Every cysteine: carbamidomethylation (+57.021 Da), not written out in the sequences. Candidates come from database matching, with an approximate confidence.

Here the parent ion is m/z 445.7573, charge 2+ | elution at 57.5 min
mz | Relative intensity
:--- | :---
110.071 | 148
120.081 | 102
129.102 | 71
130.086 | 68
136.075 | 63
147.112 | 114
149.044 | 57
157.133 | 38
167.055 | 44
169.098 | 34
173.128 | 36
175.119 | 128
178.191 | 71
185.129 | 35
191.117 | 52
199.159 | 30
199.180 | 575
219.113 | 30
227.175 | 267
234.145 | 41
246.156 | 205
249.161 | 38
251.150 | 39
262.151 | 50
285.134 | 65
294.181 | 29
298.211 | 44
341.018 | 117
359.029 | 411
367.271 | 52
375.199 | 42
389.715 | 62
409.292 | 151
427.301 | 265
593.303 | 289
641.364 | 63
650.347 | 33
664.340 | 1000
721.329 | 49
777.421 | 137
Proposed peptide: LLAFAEAR
Confidence: almost certain
PTMs: none
Formula: C41H67N11O11
Monoisotopic mass: 889.5022 Da
Mass error: -2.4 ppm
Share of listed intensity explained: 57%
Bond coverage: 6 of 7
Stretches of unproven order: F4-A5
Peak annotations: 120.081 imm. F; 157.133 int LA-CO; 175.119 y1; 185.129 int LA; 191.117 int AF-CO; 199.180 a2; 219.113 int AF; 227.175 b2; 246.156 y2; 298.211 b3; 375.199 y3; 593.303 y5; 664.340 y6; 777.421 y7

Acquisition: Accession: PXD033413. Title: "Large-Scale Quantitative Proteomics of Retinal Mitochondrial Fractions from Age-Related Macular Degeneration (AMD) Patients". Biological source: Homo sapiens. The proteins had been digested by trypsin. Instrument = Orbitrap Fusion Lumos.